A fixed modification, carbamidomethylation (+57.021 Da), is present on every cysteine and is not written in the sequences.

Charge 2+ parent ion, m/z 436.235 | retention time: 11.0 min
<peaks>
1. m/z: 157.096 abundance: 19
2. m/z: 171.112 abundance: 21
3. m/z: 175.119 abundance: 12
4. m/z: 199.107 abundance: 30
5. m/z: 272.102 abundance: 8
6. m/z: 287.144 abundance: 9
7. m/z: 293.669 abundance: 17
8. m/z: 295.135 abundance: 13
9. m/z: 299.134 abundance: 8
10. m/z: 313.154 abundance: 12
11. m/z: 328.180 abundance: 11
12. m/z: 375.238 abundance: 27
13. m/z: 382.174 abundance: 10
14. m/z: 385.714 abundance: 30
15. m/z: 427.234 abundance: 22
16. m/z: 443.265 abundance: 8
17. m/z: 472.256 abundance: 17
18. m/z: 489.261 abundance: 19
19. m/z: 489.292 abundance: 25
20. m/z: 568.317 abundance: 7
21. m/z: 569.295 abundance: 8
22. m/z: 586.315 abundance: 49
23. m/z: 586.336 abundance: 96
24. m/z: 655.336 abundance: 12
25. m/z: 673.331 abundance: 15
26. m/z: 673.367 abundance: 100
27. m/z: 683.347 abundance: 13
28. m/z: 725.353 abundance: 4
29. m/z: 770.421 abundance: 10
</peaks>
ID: TPSPNTVR [99%]
Modifications: none
Calculated monoisotopic mass: 870.4559 Da
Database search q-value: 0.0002
Observed mass: 870.455 Da
Fragment annotation: y1 (175.119), y3 (375.238), y5 (586.336), y5²⁺ (293.669), y6 (673.367), y7 (770.421), y7²⁺ (385.714), b2 (199.107), y4-NH3 (472.256), y5-H2O (568.317), y6-H2O²⁺ (328.180), a2 (171.112), parent-H2O²⁺ (427.234), int SPN (299.134), int PNT (313.154)

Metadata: Protein digestion was performed with trypsin. The measurements were made on TripleTOF 5600.